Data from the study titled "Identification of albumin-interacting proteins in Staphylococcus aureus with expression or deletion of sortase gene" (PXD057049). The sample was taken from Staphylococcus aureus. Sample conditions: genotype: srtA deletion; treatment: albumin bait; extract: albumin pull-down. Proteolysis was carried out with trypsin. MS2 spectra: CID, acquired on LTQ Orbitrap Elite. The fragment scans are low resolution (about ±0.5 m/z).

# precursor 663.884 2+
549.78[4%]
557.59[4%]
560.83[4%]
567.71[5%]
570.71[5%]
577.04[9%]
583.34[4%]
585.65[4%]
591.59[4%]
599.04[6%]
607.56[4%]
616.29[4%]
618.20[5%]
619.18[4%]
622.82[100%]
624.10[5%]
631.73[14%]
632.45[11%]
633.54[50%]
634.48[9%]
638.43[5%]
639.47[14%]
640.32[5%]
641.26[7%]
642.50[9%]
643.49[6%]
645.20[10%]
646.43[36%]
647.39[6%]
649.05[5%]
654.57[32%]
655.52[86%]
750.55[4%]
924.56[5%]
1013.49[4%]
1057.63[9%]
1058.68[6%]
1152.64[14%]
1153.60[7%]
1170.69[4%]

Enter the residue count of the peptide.
11 residues in total.

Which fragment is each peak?
616.29: y5, 1057.63: y9, 607.56: y10(2+) +R, 583.34: b5, 924.56: b8 +KVN, 1152.64: b10 +VE, 577.04: b10(2+), 654.57: precursor-H2O(2+), 1058.68: y9+i, 1153.60: b10+i

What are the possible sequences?
IRQNAKVNVER, probability 0.99

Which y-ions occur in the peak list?
y5, y9 and y10.